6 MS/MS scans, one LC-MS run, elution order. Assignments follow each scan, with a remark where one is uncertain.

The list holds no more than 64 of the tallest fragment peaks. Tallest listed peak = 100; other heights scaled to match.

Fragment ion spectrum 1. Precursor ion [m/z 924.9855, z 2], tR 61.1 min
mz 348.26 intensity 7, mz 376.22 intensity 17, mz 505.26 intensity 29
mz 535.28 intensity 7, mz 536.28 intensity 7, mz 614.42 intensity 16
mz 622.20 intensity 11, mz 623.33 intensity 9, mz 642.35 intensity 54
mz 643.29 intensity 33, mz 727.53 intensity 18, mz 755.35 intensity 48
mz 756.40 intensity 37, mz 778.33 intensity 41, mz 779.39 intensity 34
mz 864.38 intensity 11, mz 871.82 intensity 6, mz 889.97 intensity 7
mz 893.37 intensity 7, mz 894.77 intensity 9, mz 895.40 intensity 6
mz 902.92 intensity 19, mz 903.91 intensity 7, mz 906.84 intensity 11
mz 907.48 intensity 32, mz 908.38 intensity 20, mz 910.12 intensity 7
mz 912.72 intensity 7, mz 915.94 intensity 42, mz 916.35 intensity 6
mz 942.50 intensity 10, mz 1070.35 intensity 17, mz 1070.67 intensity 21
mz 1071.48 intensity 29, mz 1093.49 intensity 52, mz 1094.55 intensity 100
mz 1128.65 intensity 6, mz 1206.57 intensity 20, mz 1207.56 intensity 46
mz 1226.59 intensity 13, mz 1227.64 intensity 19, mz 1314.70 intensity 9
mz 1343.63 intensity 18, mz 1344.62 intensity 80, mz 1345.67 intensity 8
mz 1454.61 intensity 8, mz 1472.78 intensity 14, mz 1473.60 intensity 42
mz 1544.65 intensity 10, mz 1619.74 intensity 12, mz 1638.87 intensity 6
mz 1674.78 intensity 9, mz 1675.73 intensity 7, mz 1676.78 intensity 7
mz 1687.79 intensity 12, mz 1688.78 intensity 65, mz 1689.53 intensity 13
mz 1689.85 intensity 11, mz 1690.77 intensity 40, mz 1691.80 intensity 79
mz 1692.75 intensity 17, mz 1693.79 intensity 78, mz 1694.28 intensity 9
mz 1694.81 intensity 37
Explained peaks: y5 535.28, y6 +S 622.20, y8 +GV 778.33, y9 +E 907.48, y10 +W 1093.49, y11 +I 1206.57, y12 +H 1343.63, y13 +E 1472.78, b1 +(+304.21)-A 376.22, b2 +E 505.26, b3 +H 642.35, b4 +I 755.35, b6 +WE 1070.67, b8 +GV 1226.59, a1 348.26, a3 614.42, y9 iso1 908.38
Suggested sequence: (+304.21)-AEHIWEGVSSATTR via the M+1 peak, probability 0.99
Matched intensity: 28% | Order not fixed by the main ion series: G7-V8, S10-R14

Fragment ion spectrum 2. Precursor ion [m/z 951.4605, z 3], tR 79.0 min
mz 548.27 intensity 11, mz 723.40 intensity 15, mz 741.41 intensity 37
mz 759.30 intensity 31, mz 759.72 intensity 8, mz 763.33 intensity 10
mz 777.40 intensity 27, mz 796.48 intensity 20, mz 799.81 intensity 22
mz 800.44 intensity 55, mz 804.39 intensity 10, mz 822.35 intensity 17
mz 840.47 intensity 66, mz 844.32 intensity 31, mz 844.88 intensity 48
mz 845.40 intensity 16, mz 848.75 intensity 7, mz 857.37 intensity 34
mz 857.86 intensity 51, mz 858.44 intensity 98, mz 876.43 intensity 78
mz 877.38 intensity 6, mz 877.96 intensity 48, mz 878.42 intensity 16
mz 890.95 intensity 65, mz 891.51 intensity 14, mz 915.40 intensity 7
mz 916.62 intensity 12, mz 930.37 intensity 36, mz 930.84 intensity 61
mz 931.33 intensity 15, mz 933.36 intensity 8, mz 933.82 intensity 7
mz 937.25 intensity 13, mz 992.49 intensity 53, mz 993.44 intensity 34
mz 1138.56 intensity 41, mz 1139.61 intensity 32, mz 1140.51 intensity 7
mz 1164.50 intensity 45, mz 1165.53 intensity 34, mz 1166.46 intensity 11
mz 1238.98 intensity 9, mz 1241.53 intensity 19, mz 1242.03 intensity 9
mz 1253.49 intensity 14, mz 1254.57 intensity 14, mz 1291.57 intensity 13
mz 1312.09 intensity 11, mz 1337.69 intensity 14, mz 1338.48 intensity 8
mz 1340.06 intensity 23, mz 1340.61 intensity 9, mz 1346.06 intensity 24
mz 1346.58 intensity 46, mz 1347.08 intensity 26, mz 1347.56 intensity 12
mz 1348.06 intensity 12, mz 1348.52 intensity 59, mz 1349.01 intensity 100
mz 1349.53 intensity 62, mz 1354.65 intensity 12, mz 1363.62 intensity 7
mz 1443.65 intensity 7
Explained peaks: y9 992.49, y11 +GD 1164.50, y14 2+ +RYD 799.81, y15 2+ +D 857.86, y16 2+ +D 915.40, y21 2+ 1238.98, b4 763.33, b7 +FLD 1138.56, b8 +D 1253.49, b11 2+ +RYD 844.88, b13 2+ +GD 930.84, b19 2+ 1241.53, y9 iso1 993.44, b7 iso1 1139.61, y11 iso1 1165.53
Suggested sequence: (+304.21)-ANWSFLDDRYDGDATYTANVPR via the M+1 peak, probability 0.60; or (+304.21)-ANWSFLDDRYDGDATYTAN(+0.98)VPR, probability 0.10
Either deamidation, or the instrument picked a heavier isotope.

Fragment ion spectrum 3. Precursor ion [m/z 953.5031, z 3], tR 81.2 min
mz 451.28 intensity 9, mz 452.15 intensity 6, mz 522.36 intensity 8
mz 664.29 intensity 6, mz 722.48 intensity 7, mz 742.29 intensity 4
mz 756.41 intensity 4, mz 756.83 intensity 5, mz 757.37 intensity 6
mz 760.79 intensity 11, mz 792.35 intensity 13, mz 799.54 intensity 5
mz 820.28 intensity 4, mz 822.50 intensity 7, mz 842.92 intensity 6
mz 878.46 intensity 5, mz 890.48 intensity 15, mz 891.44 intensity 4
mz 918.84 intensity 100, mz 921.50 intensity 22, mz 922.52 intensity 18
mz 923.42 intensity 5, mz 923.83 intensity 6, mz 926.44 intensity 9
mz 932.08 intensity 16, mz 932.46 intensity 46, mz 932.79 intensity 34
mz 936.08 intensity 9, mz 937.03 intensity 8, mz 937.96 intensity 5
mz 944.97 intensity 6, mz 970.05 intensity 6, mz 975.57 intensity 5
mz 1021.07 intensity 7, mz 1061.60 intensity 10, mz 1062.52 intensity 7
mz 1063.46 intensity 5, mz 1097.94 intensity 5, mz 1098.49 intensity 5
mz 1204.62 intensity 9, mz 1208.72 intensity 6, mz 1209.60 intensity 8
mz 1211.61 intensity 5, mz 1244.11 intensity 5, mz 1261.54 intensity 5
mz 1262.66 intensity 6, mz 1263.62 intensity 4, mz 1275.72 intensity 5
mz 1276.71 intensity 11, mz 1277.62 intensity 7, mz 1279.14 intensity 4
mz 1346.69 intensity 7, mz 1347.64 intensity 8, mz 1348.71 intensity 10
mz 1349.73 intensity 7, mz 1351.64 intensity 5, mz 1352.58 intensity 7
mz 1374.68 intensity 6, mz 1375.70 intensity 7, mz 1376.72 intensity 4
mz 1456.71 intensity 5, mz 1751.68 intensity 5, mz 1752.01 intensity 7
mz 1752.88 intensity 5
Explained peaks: y9 1061.60, y11 +TI 1275.72, y12 +A 1346.69, y13 2+ +H 742.29, b3 +(+304.21)-FPD 664.29, b5 +SA 822.50, b6 +V 921.50, b9 +PQD 1261.54, b10 +L 1374.68, b11 2+ +H 756.41, b12 2+ +A 792.35, y9 iso1 1062.52
Suggested sequence: (+304.21)-FPDSAVPQDLHATILEM(+15.99)GQLAQR via the M+1 peak, probability 0.75

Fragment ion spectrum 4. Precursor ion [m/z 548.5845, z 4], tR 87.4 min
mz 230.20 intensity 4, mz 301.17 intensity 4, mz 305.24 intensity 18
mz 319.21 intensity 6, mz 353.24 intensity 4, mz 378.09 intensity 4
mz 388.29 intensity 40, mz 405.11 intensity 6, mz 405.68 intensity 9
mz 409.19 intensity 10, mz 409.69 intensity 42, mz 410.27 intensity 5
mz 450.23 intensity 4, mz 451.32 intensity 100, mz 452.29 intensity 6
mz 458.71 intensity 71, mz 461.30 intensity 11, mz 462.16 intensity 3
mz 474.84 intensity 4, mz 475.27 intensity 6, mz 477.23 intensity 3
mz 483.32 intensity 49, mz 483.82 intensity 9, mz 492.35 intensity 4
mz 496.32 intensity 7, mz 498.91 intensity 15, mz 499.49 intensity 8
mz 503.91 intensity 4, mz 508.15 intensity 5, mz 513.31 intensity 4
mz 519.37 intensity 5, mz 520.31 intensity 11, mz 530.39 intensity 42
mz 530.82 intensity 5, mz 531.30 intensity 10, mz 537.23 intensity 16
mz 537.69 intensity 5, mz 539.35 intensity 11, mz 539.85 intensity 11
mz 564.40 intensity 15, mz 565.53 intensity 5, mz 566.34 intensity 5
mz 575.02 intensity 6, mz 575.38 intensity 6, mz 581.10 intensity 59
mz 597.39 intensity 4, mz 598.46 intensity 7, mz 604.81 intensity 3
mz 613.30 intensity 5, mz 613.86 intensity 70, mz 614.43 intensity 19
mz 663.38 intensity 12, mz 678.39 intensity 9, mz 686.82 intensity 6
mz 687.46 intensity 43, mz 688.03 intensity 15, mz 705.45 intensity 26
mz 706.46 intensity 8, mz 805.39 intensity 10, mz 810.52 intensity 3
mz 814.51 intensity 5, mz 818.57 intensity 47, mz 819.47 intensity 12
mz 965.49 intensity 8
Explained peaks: y1 +K(+304.21) 451.32, y2 +I 564.40, y3 2+ +K(+304.21) 498.91, y5 2+ +N(+0.98)D 613.86, y6 2+ +F 687.46, y6 3+ 458.71, b2 +(+304.21)-TL 519.37, b4 +AD 705.45, b5 +I 818.57, b6 +F 965.49, b6 2+ 483.32, b8 2+ +N(+0.98)D 598.46, b9 2+ +K(+304.21) 814.51, y6-H2O 2+ 678.39, b9-H2O 2+ 805.39, b5 2+ or y5 3+ 409.69, y1 iso1 452.29, y2 iso1 565.53, b4 iso1 706.46, b5 iso1 819.47
Suggested sequence: (+304.21)-TLADIFN(+0.98)DK(+304.21)IK(+304.21), probability 0.95
Precursor error: +0.3 ppm | Matched intensity: 56% | Order not fixed by the main ion series: T1-L2, A3-D4, N7-D8

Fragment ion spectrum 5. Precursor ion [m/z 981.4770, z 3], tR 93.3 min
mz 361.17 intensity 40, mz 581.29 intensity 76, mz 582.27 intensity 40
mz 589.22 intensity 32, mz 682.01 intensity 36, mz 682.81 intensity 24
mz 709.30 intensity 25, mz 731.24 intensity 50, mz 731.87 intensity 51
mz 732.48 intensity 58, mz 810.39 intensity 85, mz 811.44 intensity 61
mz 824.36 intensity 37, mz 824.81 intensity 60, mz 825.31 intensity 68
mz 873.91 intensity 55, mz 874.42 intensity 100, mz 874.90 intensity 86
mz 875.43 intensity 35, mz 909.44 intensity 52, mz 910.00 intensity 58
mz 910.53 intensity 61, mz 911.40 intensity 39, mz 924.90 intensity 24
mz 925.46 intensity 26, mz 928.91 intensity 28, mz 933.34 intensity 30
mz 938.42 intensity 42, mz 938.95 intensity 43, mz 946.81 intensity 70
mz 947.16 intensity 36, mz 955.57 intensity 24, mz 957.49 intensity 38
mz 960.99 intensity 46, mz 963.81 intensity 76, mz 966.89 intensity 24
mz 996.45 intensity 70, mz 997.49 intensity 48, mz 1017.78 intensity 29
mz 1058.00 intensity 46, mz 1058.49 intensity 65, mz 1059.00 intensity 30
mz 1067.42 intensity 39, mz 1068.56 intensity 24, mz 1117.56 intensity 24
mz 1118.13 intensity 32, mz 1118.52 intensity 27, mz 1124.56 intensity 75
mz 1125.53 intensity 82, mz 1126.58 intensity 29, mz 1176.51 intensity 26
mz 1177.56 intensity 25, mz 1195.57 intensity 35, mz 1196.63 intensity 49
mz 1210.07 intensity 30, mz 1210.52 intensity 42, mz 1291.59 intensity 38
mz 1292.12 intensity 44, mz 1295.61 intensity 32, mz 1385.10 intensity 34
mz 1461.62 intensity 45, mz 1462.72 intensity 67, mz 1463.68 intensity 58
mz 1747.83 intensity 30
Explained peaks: y2 +WR 361.17, y4 +GY 581.29, y5 +Q 709.30, y6 +T 810.39, y7 +V 909.44, y8 +S 996.45, y9 +A 1067.42, y10 +G 1124.56, y11 +A 1195.57, y17 2+ 933.34, b8 1176.51, b11 +GEV 1461.62, b12 2+ +W 824.81, b13 2+ +V 873.91, b15 2+ +AG 938.42, b22 2+ 1291.59, y19-NH3 2+ 1017.78, b15-H2O 2+ 928.91, b21 2+ or y22-H2O 2+ 1210.07, y9 iso1 1068.56
Suggested sequence: (+304.21)-AEC(+57.02)PEGEVGEVWVAGASVTQGYWR via the M+1 peak, probability 0.98
Matched intensity: 31% | Order not fixed by the main ion series: A1-E7, G9-V11, G21-Y22, W23-R24

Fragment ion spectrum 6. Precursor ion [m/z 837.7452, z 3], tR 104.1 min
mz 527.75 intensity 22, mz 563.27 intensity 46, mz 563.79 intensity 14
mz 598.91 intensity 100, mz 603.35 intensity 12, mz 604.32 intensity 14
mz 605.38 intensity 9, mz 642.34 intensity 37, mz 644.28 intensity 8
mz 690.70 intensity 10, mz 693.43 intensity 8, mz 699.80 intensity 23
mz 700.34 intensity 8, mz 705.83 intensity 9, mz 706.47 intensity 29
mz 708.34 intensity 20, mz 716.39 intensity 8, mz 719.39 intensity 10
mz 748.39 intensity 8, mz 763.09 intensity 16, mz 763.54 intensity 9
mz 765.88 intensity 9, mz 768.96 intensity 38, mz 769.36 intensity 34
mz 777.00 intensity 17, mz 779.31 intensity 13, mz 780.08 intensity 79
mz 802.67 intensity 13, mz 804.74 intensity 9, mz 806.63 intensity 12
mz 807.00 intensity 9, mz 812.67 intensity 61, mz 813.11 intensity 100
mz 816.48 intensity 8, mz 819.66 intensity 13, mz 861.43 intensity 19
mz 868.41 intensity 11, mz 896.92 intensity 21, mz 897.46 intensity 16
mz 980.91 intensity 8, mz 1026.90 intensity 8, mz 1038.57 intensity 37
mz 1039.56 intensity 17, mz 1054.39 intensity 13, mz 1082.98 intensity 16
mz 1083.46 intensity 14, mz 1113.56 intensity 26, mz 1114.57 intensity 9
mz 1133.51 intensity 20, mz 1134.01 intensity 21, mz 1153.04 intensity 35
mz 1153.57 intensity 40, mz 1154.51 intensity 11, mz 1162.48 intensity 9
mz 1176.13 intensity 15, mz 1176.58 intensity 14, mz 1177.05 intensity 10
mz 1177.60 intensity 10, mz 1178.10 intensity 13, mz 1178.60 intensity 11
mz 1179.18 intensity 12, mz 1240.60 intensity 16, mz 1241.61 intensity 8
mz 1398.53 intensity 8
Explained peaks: y7 719.39, y11 1113.56, b4 708.34, b5 +C(+57.02) 868.41, b7 +GE 1054.39, b8 2+ +A 563.27, b9 2+ +A 598.91, b10 2+ +S 642.34, b11 +D 1398.53, b11 2+ 699.80, b12 2+ +P 748.39, b13 2+ +L 804.74, b14 2+ +L 861.43, b15 2+ +A 896.92, b17 2+ +C(+57.02)V 1026.90, b18 2+ +L 1082.98, b19 2+ +T 1133.51, b9-H2O 1178.60, b20-H2O 2+ 1153.04, y11 iso1 1114.57
Suggested sequence: (+304.21)-SC(+57.02)GVC(+57.02)GEAASDPLLAC(+57.02)VLTGLG, probability 0.60

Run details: The sample was sourced from Streptomyces formicae. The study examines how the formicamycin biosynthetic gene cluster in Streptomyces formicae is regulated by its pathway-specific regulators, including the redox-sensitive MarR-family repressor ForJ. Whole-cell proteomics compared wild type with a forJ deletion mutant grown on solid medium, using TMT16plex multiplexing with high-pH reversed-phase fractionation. Sample details: material: whole-cell biomass; medium: SFM agar; time: 5 days growth. Proteolysis: trypsin. Mass spectrometer: Orbitrap Eclipse. Fragmentation method: CID. Fragments were measured at unit resolution, so match them within 0.5 m/z.